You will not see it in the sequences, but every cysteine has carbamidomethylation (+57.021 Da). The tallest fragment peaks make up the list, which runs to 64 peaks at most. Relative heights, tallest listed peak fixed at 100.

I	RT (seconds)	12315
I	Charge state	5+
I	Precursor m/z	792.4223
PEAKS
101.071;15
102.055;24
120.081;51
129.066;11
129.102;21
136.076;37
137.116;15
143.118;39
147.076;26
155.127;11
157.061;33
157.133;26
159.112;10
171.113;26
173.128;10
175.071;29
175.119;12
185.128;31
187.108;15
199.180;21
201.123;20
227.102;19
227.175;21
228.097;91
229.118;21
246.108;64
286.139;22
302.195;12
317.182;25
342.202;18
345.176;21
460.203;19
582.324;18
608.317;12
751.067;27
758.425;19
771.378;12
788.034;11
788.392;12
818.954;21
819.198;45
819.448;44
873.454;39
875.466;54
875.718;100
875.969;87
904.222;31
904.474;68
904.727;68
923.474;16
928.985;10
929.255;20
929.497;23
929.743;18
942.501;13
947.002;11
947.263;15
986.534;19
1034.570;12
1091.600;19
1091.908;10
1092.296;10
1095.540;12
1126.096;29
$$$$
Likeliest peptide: SSAVDPEPQVKLEDVLPLAFTRLCEPKEASYSLIR
Posterior probability: 90%
PTMs: only the fixed ones
Chemical formula: C176H285N45O56S
Calculated monoisotopic mass: 3957.0558 Da
Share of listed intensity explained: 33%
Protein match: Heterochromatin protein 1-binding protein 3 (HP1BP3, Q5SSJ5)
Residues: 248-282
Observed mass: 3957.075 Da
Order not fixed by the main ion series: P6-E7, P8-L16, P17-F20, T21-E25, P26-I34
Matched peaks: 228.10 (b3-H2O); 246.11 (b3); 120.08 (imm. F); 136.08 (imm. Y); 157.06 (b2-H2O); 1126.10 (y19(2+)); 175.07 (b2); 751.07 (y19(3+)); 147.08 (a2); 317.18 (a4); 102.06 (imm. E); 286.14 (internal-AVD); 345.18 (b4); 1091.60 (y28(3+)); 460.20 (b5); 582.32 (y10(2+)); 101.07 (imm. Q); 175.12 (y1); 608.32 (y15(3+))

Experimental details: This one is from Homo sapiens. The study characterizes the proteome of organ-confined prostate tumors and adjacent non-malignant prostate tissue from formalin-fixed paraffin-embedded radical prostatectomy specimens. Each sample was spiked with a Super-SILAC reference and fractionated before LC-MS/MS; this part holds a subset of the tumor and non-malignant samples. Conditions of this sample: material: prostate tissue (FFPE radical prostatectomy); extract: whole cell protein extract, SAX fractionated; method: Super-SILAC spike-in reference, Q Exactive. Proteins were subjected to digestion with trypsin. Fragmentation by HCD.